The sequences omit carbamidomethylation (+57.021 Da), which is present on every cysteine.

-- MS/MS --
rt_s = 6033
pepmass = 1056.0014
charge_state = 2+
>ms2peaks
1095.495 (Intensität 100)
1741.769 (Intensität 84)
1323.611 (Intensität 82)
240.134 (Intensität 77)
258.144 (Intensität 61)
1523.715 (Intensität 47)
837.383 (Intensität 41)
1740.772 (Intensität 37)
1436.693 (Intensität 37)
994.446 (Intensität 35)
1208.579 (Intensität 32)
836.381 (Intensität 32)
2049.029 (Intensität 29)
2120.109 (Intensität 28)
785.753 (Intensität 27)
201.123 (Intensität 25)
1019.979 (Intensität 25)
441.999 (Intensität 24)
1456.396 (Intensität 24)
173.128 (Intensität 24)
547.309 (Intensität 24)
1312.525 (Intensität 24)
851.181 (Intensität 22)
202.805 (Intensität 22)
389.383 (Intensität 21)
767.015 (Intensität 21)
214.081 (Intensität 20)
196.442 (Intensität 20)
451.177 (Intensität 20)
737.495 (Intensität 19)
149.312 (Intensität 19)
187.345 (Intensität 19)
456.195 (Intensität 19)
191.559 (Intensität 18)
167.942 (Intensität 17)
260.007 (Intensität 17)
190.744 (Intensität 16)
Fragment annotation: y5 547.31, y7 836.38, y9 994.45, y10 1095.50, y11 1208.58, y12 1323.61, y13 1436.69, y14 1523.72, y16 1740.77, b3 258.14, b3-H2O 240.13, int. SL-CO 173.13, int. SL 201.12
Possible peptides:
- GSLLGCSIDITSACETEAVK: 0.99
Modified residues: only the fixed ones
Theoretical neutral mass: 2109.9922 Da
Mass error: -1.9 ppm
Cleavages seen: 10 of 19
Order not fixed by the main ion series: G1-L3, G5-C6, S12-A13, C14-E15, T16-K20

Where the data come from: organism=Sparus aurata. Experimental condition: material: skin mucus; treatment: hypoxia. The sample was digested using trypsin. The data come from Q Exactive.